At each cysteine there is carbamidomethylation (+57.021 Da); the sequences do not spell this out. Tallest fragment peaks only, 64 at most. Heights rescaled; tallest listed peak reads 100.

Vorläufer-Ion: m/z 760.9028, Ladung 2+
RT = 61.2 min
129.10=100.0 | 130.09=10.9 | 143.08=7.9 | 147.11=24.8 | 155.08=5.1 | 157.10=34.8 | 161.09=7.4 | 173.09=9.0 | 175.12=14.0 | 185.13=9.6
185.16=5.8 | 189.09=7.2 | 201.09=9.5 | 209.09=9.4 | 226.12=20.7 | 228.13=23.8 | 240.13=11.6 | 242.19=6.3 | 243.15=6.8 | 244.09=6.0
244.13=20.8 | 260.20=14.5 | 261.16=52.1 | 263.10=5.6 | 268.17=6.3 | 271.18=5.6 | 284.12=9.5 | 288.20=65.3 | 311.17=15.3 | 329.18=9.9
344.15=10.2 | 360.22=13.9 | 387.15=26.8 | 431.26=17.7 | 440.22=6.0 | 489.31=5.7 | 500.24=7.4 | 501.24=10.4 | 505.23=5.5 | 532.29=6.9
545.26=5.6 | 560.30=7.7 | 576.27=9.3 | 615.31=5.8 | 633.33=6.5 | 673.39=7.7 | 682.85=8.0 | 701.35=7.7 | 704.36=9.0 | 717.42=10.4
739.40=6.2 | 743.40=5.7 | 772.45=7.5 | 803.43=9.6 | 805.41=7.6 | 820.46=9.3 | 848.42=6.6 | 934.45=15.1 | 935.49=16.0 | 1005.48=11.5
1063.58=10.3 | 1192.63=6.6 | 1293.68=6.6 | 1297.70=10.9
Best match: [Carbamyl]-IATEKDFLEAVNK - 99%
Formula: C67H109N17O23 | Calculated monoisotopic mass: 1519.7882 Da | Precursor mass error: +1.9 ppm | Matched intensity: 56% | Source protein: 26S proteasome regulatory subunit 7 (PSMC2, P35998) | Organism: Homo sapiens | Observed mass: 1519.791 Da | Order taken from the database: none
Assigned peaks: 129.10 is a1, 130.09 is y1-NH3, 147.11 is y1, 155.08 is int(AT-H2O), 157.10 is b1, 173.09 is int(AT), 201.09 is int(EA), 228.13 is b2, 243.15 is y2-H2O, 244.13 is y2-NH3, 261.16 is y2, 263.10 is int(DF), 311.17 is b3-H2O, 329.18 is b3, 360.22 is y3, 431.26 is y4, 440.22 is b4-H2O, 505.23 is int(DFLE), 532.29 is y9²⁺, 560.30 is y5, 673.39 is y6, 682.85 is y12²⁺, 701.35 is b6, 803.43 is y7-NH3, 820.46 is y7, 848.42 is b7, 935.49 is y8, 1063.58 is y9, 1192.63 is y10, 1293.68 is y11

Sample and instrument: Taxonomy: Homo sapiens. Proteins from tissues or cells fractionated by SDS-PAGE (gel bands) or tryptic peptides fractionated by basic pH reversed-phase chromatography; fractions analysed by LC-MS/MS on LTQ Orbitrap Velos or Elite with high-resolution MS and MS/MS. Conditions of this sample: clinical group: histologically normal; time: fetal; material: ovary; extract: basic reversed-phase peptide fractionation; method: basic reversed-phase fractionation, LTQ Orbitrap Elite; fraction: 08. Proteins were cut into peptides with trypsin. Peptide fragmentation: HCD.